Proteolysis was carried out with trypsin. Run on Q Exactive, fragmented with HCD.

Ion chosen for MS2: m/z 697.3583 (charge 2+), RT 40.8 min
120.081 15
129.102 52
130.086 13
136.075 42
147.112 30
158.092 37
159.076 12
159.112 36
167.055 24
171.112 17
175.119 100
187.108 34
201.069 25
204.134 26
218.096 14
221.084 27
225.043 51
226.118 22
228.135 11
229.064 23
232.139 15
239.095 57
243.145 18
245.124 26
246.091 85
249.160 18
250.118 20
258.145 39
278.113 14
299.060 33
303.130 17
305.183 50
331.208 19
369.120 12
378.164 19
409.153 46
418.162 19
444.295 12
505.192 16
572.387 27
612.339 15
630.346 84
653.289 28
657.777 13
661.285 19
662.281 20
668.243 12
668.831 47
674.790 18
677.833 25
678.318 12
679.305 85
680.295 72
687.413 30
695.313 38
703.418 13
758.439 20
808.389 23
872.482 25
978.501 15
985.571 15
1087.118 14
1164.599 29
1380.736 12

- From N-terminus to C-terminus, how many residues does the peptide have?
  It has 12 residues.

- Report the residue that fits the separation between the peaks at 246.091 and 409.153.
  Spacing 163.062 -> tyrosine (Y), residue mass 163.063.

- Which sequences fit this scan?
  MNYLNKPLDTGK
Probability: 99%

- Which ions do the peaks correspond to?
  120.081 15 unassigned
129.102 52 y1-H2O
130.086 13 y1-NH3
136.075 42 imm Y
147.112 30 y1
158.092 37 unassigned
159.076 12 unassigned
159.112 36 unassigned
167.055 24 unassigned
171.112 17 unassigned
175.119 100 unassigned
187.108 34 y2-NH3
201.069 25 unassigned
204.134 26 y2
218.096 14 a2
221.084 27 unassigned
225.043 51 unassigned
226.118 22 unassigned
228.135 11 unassigned
229.064 23 b2-NH3
232.139 15 unassigned
239.095 57 unassigned
243.145 18 unassigned
245.124 26 unassigned
246.091 85 b2
249.160 18 unassigned
250.118 20 unassigned
258.145 39 unassigned
278.113 14 unassigned
299.060 33 unassigned
303.130 17 unassigned
305.183 50 y3
331.208 19 unassigned
369.120 12 unassigned
378.164 19 unassigned
409.153 46 b3
418.162 19 unassigned
444.295 12 unassigned
505.192 16 unassigned
572.387 27 unassigned
612.339 15 y6-H2O
630.346 84 y6
653.289 28 unassigned
657.777 13 unassigned
661.285 19 unassigned
662.281 20 unassigned
668.243 12 unassigned
668.831 47 unassigned
674.790 18 unassigned
677.833 25 unassigned
678.318 12 unassigned
679.305 85 unassigned
680.295 72 unassigned
687.413 30 unassigned
695.313 38 unassigned
703.418 13 unassigned
758.439 20 y7
808.389 23 unassigned
872.482 25 y8
978.501 15 unassigned
985.571 15 y9
1087.118 14 unassigned
1164.599 29 unassigned
1380.736 12 unassigned

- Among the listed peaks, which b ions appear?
  b2 and b3.